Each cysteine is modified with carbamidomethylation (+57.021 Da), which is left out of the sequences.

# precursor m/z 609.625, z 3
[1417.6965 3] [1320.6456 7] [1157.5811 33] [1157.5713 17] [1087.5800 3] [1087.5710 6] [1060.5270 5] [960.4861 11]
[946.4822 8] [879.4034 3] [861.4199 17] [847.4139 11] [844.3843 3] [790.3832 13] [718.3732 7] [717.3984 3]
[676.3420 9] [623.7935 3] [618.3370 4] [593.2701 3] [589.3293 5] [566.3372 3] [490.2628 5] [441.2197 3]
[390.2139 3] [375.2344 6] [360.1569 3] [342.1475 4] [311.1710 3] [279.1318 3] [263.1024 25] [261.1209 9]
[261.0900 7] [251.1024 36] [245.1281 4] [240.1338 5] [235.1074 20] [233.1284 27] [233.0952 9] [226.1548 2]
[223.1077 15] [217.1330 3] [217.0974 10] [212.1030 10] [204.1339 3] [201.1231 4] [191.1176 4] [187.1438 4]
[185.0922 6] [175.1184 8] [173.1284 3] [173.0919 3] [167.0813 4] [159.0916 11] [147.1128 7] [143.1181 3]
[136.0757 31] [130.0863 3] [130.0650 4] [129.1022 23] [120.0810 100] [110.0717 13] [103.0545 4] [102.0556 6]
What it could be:
  FDFPYPNVEEAQKDK (99%)
Bonds covered: 10 of 14; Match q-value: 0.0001
Fragment annotation:
102.0556	imm E
120.0810	imm F
129.1022	y1-18
130.0863	y1-17
136.0757	imm Y
147.1128	y1
212.1030	int(PN)
217.1330	int(FP-28)
233.1284	int(PY-28)
235.1074	a2
245.1281	int(FP)
261.1209	int(PY)
263.1024	b2
311.1710	int(PNV)
360.1569	int(DFP)
589.3293	y5
718.3732	y6
847.4139	y7
946.4822	y8
1060.5270	y9
1157.5811	y10
1320.6456	y11
1417.6965	y12

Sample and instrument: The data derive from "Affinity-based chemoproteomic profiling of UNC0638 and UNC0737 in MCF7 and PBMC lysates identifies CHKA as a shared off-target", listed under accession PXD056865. The biological material was derived from Homo sapiens. Experimental condition: strain: MCF7; material: whole cell lysate; extract: affinity pull-down on immobilised UNC0965 (biotinylated UNC0638). enzyme=trypsin. Spectra were acquired on Q Exactive. Processing: isotope clusters collapsed and converted to charge 1; other peaks left as measured.